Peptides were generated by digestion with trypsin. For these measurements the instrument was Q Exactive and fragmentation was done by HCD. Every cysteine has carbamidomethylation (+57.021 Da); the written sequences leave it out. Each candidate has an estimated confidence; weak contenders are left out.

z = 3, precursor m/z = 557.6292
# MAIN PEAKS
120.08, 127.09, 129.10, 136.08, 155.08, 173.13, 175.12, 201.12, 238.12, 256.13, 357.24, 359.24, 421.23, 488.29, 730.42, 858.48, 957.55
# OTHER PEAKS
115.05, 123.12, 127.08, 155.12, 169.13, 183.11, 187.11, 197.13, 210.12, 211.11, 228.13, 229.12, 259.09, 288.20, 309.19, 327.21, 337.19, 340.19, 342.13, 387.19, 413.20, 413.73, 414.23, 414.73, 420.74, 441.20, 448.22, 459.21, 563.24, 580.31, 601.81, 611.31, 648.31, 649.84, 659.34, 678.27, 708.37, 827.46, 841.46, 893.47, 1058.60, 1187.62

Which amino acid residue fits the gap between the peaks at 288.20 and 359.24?
The residue mass of alanine (A) is 71.04, which matches the gap of 71.04.

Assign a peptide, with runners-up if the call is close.
GPTVEETVQK[GG]EAIR
Estimated confidence: confident

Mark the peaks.
mz,ion
127.09,a2
155.08,b2
173.13,int. TV-CO
175.12,y1
183.11,int. TV-H2O
201.12,int. TV
211.11,int. VE-H2O
228.13,a3
229.12,int. VE
238.12,b3-H2O
256.13,b3
259.09,int. EE
288.20,y2
337.19,b4-H2O
359.24,y3
420.74,y6-H2O^2+
421.23,y6-NH3^2+
459.21,int. TVEE
488.29,y4
648.31,b11-NH3^2+
649.84,y10-H2O^2+
708.37,y11^2+
730.42,y5
841.46,y6-NH3
858.48,y6
957.55,y7
1058.60,y8
1187.62,y9

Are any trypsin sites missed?
No site was missed.